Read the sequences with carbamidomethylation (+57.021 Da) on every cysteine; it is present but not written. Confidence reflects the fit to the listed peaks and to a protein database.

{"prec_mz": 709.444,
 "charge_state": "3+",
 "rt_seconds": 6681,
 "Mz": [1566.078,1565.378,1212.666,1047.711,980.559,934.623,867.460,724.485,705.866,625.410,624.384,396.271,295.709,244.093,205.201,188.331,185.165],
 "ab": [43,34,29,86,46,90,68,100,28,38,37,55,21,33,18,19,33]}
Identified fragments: 724.485 b6, 934.623 b8, 1047.711 b9, 867.460 y8, 396.271 y4, 980.559 y9, 625.410 b5, 624.384 y6, 244.093 int. NE
Proposed sequence: K(+8)YILVVPLIVINELDGLAK(+8) (90%)
Modifications: a heavy SILAC label on K1 and a heavy SILAC label on K19; Elemental formula: C89[13C]12H172N18[15N]4O26; Matched intensity: 71%; Bond coverage: 8 of 18; Organism: Homo sapiens; Observed mass: 2125.310 Da; Order not shown by the fragments: K1-V5, P7-L8, N12-E13, L14-D15, G16-K19

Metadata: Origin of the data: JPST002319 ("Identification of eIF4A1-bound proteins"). The sample is from Homo sapiens. Sample details: strain: HEK293; material: cells; extract: streptavidin pulldown; silac mix: light naive cells vs heavy SBP-tagged eIF4A1-expressing cells. Protease for the digest: trypsin. Acquired on Q Exactive.